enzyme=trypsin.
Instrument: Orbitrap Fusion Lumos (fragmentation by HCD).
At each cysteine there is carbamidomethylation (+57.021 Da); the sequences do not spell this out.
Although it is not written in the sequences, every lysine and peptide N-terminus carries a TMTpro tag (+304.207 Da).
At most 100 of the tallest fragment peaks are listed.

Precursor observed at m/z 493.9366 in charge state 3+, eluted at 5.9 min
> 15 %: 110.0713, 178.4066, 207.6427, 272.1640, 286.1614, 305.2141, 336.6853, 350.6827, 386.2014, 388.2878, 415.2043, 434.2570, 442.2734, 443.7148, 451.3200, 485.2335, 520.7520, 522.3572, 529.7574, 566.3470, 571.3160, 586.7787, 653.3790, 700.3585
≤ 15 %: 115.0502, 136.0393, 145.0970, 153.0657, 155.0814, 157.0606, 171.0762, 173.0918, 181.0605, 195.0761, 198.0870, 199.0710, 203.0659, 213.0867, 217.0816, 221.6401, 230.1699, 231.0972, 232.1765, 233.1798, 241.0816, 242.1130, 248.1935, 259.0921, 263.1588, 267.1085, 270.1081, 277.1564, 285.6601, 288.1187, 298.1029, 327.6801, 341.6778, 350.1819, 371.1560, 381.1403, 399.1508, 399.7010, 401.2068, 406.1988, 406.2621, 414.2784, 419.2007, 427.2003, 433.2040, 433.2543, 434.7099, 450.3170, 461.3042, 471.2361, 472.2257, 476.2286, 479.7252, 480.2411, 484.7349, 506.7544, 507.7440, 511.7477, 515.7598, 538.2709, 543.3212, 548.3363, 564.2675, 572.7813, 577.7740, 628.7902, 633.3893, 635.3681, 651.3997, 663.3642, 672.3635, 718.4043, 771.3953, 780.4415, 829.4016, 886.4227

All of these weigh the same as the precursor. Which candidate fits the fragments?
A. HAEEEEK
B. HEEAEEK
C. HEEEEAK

Option: C; peptide: HEEEEAK. Matched ions (b and y): 5 for A, 10 for B and 13 for C.

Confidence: near certain
Annotated peaks: imm H (110.07), b1++ (221.64), b2-H2O++ (277.16), b2++ (286.16), whole tag (305.21), b3-H2O++ (341.68), b3++ (350.68), b4-H2O++ (406.20), a1+ (414.28), b4++ (415.20), b1+ (442.27), y1+ (451.32), b5++ (479.73), y2+ (522.36), a2+ (543.32), b2+ (571.32), y3-H2O+ (633.39), y3+ (651.40), a3+ (672.36), b3+ (700.36), y4+ (780.44), b4+ (829.40)